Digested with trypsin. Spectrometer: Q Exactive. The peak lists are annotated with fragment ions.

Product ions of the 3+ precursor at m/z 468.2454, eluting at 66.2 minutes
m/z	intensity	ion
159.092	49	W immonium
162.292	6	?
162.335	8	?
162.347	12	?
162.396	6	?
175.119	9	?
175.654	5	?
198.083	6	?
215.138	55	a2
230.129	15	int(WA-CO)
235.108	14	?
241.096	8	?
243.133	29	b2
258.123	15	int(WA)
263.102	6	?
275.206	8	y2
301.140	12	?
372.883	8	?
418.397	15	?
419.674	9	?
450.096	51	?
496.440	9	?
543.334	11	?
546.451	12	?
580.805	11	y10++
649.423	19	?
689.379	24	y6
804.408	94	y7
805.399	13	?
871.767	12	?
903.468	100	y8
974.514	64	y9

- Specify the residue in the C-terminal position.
  Lysine [K].

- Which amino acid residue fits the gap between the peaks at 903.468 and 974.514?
  It works out to 71.046, which fits alanine (A) (residue mass 71.037).

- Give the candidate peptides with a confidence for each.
    LEWAVDGDELKK - secure, 99%

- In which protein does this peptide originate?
  PH and SEC7 domain-containing protein 2 (psd3l, A0A6P6Q5W6, Carassius auratus), residues 892 to 903 (shared; other genes: 1).